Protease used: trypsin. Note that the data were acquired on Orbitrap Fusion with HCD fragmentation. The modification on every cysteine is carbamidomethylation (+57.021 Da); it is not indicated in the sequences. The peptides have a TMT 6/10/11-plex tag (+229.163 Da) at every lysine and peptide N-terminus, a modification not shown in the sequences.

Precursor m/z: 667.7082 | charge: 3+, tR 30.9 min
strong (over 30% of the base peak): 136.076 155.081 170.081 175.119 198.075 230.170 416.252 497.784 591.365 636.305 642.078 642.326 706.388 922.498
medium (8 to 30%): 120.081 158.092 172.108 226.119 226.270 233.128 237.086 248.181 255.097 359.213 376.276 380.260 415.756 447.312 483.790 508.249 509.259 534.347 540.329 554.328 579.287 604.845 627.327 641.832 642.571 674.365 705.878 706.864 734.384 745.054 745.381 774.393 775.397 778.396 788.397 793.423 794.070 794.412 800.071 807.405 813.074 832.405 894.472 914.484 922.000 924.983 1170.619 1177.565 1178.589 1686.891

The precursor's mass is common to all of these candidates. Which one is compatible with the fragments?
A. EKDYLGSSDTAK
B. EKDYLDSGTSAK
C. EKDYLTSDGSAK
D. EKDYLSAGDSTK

Final answer: C, EKDYLTSDGSAK.

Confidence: very strong
Identified fragments:
416.252: b3++
230.170: cleaved tag
591.365: y4
706.388: y5
497.784: b4++
136.076: imm Y
376.276: y1
793.423: y6
705.878: b8++
894.472: y7
554.328: b5++
447.312: y2
1170.619: y9
534.347: y3
734.384: b9++
359.213: b1
604.845: b6++